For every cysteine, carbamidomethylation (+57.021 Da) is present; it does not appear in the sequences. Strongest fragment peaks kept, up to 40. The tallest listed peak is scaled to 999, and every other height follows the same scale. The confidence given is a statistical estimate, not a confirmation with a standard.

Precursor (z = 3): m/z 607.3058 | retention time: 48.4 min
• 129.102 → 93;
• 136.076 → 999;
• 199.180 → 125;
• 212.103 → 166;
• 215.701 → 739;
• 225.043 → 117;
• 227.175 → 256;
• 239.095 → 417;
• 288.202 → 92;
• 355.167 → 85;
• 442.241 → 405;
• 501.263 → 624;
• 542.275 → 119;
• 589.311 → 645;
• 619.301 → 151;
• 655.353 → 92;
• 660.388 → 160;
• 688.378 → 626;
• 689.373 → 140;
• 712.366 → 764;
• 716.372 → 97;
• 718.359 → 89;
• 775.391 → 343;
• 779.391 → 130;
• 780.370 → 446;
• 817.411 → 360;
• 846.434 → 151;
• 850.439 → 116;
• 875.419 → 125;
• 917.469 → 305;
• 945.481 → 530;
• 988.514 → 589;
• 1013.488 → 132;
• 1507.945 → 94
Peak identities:
501.263: y4
712.366: y6
875.419: y7
442.241: b4
589.311: b5
688.378: b6
817.411: b7
945.481: b8
129.102: y1-H2O
660.388: a6
212.103: internal-PN
136.076: immonium Y
Top hit: RVADFVEQYPNPEQK
Certainty: 99%
Molecular formula: C81H122N22O26; Calculated monoisotopic mass: 1818.8901 Da; Share of listed intensity explained: 53%; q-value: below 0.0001; Measured neutral mass: 1818.896 Da; Order taken from the database: R1-D4, P10-N11, P12-K15
Apparently also in the isolation window: ILAAAGVSEDIR, charge 2, m/z 607.84; its peaks: b2 227.175, y2 288.202, y5 619.301, y7 775.391, y8 846.434, y9 917.469

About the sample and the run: Sample: Streptococcus mutans serotype C. Experimental condition: material: cytoplasmic membrane; medium: Terleckyj defined medium; genotype: sfp deletion. The proteins had been digested by trypsin. Acquired on Q Exactive HF.